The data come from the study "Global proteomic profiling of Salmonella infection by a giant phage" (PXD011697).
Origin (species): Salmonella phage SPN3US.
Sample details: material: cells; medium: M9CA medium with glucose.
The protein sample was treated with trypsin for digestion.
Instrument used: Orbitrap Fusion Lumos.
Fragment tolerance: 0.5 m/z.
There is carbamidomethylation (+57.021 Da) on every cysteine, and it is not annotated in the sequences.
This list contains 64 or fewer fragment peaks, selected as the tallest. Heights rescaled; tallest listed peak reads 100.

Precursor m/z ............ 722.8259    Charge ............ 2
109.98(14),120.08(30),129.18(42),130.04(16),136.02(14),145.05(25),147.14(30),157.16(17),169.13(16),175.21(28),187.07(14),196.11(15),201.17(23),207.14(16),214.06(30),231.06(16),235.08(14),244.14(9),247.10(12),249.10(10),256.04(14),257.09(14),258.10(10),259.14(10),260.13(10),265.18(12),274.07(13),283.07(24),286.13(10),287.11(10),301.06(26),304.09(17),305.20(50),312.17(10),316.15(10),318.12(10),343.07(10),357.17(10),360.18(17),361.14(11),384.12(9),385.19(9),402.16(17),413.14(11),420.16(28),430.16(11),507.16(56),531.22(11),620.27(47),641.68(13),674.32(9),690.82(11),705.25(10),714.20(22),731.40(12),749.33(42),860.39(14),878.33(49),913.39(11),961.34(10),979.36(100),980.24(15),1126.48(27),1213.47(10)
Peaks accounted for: {"imm(F)": 120.08, "y1-H2O": 129.18, "b2": 145.05, "y1": 147.14, "b3-H2O": 214.06, "y2-NH3": 231.06, "b4-H2O": 301.06, "y3": 305.20, "y4-H2O": 402.16, "y4": 420.16, "y5": 507.16, "y6": 620.27, "y7": 749.33, "y8-H2O": 860.39, "y8": 878.33, "y9": 979.36, "y9 isotope": 980.24, "y10": 1126.48, "y11": 1213.47}
Proposed sequence: GSSSFTEELSDGTK, very strong
Modifications: none; Molecular formula: C59H93N15O27; Theoretical neutral mass: 1443.6365 Da; Matched intensity: 53%; Backbone bonds with an ion: 11 of 13; Peptide ends: one end was not made by the enzyme